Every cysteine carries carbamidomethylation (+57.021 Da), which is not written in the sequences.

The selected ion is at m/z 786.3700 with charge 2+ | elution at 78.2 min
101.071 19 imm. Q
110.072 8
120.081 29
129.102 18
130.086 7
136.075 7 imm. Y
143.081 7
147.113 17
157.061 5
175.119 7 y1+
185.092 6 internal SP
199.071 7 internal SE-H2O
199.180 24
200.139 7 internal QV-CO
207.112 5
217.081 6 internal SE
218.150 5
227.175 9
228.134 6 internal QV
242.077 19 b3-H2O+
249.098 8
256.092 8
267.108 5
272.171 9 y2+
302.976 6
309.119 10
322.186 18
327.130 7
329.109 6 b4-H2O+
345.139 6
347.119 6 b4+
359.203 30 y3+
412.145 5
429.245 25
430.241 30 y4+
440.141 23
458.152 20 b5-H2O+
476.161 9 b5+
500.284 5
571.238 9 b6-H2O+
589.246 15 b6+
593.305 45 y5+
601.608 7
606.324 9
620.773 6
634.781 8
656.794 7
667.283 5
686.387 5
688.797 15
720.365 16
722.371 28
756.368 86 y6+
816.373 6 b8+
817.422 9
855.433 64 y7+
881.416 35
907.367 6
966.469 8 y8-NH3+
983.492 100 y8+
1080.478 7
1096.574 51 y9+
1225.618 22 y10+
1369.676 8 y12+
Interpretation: N[+0.9840]SGSELQVYYASPR
Probability: 99%
Competing matches: none
Calculated monoisotopic mass: 1570.7264 Da | Precursor mass error: -0.6 ppm | Explained intensity: 59% | Bond coverage: 11 of 13 | Protein match: Cyclic AMP-dependent transcription factor ATF-6 alpha (ATF6, P18850) | Location: 537-550 | Taxon: Homo sapiens | Measured neutral mass: 1570.725 Da

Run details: Sample organism: Homo sapiens. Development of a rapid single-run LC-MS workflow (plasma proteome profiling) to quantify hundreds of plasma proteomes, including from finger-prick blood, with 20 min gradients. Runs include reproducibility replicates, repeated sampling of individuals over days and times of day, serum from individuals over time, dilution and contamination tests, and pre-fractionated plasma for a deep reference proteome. Plasma or serum proteins digested (trypsin) in an automatable workflow; some samples depleted and fractionated by basic reversed-phase; single-run 20 min gradient LC-MS/MS on Q Exactive instruments with label-free quantification. Conditions of this sample: extract: depleted plasma, basic reversed-phase peptide fraction; fraction: 6. Proteolytic enzyme: trypsin. Fragmentation | HCD.